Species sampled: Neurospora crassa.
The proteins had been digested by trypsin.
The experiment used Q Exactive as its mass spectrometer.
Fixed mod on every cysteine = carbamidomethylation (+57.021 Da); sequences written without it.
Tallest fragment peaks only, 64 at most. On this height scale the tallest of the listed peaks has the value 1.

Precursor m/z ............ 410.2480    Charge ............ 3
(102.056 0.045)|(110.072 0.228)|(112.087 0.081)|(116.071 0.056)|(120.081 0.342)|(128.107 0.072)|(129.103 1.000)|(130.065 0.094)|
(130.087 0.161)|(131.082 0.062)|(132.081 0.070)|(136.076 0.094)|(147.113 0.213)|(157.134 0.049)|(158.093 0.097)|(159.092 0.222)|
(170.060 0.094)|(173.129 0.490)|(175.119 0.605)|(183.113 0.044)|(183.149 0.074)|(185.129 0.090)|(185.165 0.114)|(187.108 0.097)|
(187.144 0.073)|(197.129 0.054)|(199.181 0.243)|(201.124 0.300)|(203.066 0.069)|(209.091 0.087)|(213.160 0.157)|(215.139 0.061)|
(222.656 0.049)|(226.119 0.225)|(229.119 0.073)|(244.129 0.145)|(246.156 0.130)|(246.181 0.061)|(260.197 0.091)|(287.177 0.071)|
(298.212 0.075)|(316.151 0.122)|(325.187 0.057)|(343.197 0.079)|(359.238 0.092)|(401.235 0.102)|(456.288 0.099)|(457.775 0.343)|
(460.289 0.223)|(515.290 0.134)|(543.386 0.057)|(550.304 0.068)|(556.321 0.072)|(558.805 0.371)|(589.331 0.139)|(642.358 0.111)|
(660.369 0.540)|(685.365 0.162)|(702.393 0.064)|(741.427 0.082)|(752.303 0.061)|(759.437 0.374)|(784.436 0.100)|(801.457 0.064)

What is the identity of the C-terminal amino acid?
R, arginine.

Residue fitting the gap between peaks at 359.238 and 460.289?
Here the gap is 101.051, a match for threonine (T) with its residue mass of 101.048.

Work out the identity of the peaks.
175.119 → y1
660.369 → y6
759.437 → y7
199.181 → a2
460.289 → y4
589.331 → y5
246.156 → y2
642.358 → y6-H2O
158.093 → y1-NH3
359.238 → y3
741.427 → y7-H2O
112.087 → imm(R-NH3)
343.197 → internal DKV
102.056 → imm(E)

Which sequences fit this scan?
1) LLDKVAETLAR | 99%

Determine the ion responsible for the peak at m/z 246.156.
Peak at m/z 246.156, assigned y2: the last 2 residues (AR), charge 1+.

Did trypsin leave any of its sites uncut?
1 missed: after K4.